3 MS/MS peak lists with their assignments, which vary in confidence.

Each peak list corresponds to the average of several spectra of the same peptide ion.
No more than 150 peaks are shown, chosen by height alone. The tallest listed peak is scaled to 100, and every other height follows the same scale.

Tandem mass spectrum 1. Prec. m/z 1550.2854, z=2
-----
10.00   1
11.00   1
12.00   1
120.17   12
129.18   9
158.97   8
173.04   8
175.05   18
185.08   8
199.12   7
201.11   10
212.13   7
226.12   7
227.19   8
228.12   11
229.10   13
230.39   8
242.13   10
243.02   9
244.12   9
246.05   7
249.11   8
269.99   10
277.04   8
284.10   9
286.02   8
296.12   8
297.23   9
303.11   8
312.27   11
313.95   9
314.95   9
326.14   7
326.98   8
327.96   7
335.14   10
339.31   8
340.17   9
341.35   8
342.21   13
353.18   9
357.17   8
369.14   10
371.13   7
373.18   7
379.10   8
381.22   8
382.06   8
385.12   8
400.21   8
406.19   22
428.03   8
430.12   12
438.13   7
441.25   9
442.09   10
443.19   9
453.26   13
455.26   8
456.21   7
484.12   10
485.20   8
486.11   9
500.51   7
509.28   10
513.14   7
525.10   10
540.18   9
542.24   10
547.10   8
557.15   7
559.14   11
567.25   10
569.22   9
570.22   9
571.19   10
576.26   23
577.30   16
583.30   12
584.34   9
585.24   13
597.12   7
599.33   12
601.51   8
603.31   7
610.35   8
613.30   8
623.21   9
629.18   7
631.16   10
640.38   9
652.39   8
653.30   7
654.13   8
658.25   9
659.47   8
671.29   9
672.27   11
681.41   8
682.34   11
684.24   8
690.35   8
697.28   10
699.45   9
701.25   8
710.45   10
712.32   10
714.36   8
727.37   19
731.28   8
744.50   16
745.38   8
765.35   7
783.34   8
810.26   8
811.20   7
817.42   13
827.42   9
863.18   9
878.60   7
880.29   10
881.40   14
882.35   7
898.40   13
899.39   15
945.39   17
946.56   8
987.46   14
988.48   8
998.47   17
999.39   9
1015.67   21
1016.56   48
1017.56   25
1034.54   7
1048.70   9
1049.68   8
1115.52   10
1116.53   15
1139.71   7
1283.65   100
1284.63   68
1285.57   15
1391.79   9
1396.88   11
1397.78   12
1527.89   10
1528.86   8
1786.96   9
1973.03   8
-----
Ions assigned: 175.05 y1, 335.14 y2, 406.19 y3, 576.26 y5, 817.42 y8, 945.39 y9, 1016.56 y10, 1115.52 y11, 1283.65 y13, 1396.88 y14, 1527.89 y15, 228.12 b2, 430.12 b4, 559.14 b5, 671.29 y6-H2O, 342.21 b3-NH3, 542.24 b5-NH3, 727.37 b7-NH3, 827.42 b8-H2O, 898.40 b9-H2O, 899.39 b9-NH3, 987.46 a10, 998.47 b10-NH3 or y10-H2O, 946.56 y9+i, 1017.56 y10+i, 1284.63 y13+i, 1397.78 y14+i, 1528.86 y15+i
Suggested sequence: LNMAENATAVLSVEEMLPAVAQGAIGIAC(+57.02)R (0.99)
Share of listed intensity explained: 34%

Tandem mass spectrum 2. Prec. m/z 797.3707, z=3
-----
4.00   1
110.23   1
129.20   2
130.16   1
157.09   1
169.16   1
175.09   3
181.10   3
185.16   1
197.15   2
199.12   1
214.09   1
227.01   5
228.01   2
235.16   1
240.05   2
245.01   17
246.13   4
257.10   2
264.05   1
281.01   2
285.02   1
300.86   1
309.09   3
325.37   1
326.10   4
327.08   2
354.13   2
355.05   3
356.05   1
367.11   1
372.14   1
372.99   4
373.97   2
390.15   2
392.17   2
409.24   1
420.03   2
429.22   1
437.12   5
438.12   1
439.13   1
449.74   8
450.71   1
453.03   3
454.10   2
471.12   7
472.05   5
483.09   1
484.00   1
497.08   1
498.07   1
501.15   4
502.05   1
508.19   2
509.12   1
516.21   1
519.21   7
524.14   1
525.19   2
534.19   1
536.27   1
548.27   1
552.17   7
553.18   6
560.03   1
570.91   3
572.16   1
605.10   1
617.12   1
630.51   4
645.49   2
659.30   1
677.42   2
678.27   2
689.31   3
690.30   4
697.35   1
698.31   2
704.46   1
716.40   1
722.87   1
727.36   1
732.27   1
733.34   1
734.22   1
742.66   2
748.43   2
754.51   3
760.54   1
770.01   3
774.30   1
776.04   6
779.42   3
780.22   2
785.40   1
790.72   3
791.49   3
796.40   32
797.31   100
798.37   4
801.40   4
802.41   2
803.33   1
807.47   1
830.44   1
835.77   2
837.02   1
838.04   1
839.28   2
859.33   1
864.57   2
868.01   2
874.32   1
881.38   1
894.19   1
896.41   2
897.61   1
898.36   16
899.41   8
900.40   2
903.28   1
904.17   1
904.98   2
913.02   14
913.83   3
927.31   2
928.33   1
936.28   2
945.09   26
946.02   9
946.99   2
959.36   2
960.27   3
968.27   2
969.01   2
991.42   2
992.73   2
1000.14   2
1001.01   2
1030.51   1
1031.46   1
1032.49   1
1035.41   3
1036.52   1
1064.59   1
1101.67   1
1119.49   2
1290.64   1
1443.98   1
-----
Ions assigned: 175.09 y1, 516.21 y5, 617.12 y6, 309.09 y6²⁺, 801.40 y8, 898.36 y9, 449.74 y9²⁺, 1035.41 y10, 677.42 y13²⁺, 790.72 y15²⁺, 868.01 y17²⁺, 896.41 y18²⁺, 945.09 y19²⁺, 630.51 y19³⁺, 748.43 y22³⁺, 245.01 b2, 372.99 b3, 519.21 b10²⁺, 227.01 b2-H2O, 355.05 b3-H2O, 802.41 y8+i, 899.41 y9+i, 1036.52 y10+i
Suggested sequence: M(+15.99)PQQ(+0.98)PGGPQVNGM(+15.99)HPPSTAGVNR (0.45); alternatively M(+15.99)PQQPGGPQVN(+0.98)GM(+15.99)HPPSTAGVNR (0.25); alternatively M(+15.99)PQ(+0.98)QPGGPQVNGM(+15.99)HPPSTAGVNR (0.15); alternatively M(+15.99)PQQPGGPQ(+0.98)VNGM(+15.99)HPPSTAGVNR (0.10)

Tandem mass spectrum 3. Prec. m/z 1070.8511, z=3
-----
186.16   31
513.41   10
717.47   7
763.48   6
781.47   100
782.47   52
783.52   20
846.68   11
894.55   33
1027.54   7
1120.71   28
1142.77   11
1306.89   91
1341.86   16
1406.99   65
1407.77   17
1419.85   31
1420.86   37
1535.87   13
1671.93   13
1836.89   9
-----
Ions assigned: 781.47 y7, 894.55 y8, 1120.71 y10, 1419.85 y13, 1671.93 y15, 186.16 b2, 513.41 b5, 763.48 y7-H2O, 782.47 y7+i
Suggested sequence: NATLLSPTMYHFYHDSPDLLLPSMGFSR (0.90)
Share of listed intensity explained: 50%

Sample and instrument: The sample is from Zea mays. MS/MS fragmentation: HCD. Fragment m/z values are accurate only to about 0.5.